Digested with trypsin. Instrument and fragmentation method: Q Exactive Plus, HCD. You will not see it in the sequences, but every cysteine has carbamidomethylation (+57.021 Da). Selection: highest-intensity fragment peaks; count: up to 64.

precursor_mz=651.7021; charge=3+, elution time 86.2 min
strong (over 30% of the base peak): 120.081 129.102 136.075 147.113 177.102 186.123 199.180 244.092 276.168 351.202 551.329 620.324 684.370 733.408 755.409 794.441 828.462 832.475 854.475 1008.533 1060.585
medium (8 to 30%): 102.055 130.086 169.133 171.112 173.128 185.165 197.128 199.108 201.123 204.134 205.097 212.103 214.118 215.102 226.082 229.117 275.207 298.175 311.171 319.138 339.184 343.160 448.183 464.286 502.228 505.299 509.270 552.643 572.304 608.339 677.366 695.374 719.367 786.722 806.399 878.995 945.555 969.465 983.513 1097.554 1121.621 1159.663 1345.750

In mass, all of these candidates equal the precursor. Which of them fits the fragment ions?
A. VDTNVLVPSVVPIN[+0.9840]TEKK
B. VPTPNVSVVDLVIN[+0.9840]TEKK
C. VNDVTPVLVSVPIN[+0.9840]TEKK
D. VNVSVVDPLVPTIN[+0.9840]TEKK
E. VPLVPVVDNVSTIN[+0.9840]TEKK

B, peptide VPTPNVSVVDLVIN[+0.9840]TEKK.

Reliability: 95%
Ion assignments: y1 147.113 | y2 275.207 | y4 505.299 | y5 620.324 | y6 733.408 | y7 832.475 | y8 945.555 | y9 1060.585 | y10 1159.663 | y12 1345.750 | y15++ 828.462 | y15+++ 552.643 | y16++ 878.995 | b2 197.128 | b3 298.175 | b5 509.270 | b6 608.339 | b7 695.374 | b8 794.441 | b10 1008.533 | b11 1121.621 | y1-H2O 129.102 | y1-NH3 130.086 | b7-H2O 677.366 | a2 169.133 | internal PNV 311.171 | E immonium 102.055